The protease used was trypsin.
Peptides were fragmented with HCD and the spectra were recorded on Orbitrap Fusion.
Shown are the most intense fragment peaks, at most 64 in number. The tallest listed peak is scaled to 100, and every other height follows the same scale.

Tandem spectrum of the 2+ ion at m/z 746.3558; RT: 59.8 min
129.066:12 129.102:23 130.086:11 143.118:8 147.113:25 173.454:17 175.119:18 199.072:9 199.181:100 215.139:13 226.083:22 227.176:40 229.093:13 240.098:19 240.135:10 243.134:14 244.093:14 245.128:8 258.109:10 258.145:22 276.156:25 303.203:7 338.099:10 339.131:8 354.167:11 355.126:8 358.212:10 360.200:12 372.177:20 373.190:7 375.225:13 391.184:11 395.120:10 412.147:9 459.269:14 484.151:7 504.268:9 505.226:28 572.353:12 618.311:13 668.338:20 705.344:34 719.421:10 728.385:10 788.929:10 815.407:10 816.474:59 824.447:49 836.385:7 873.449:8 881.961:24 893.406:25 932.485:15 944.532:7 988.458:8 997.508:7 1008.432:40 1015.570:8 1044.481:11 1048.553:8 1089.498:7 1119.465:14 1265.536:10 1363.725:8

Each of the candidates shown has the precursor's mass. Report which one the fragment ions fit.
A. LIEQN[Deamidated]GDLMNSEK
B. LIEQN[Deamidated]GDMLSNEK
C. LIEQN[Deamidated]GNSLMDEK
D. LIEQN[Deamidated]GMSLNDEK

Candidate D: LIEQN[Deamidated]GMSLNDEK. Matches (b and y ions) = 7 for A, 7 for B, 8 for C and 11 for D.

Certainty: high
Marked peaks: 129.102 [y1-H2O], 130.086 [y1-NH3], 147.113 [y1], 199.181 [a2], 227.176 [b2], 258.145 [y2-H2O], 276.156 [y2], 391.184 [y3], 505.226 [y4], 618.311 [y5], 705.344 [y6], 836.385 [y7], 893.406 [y8], 1008.432 [y9], 1119.465 [y10-NH3], 1265.536 [y11]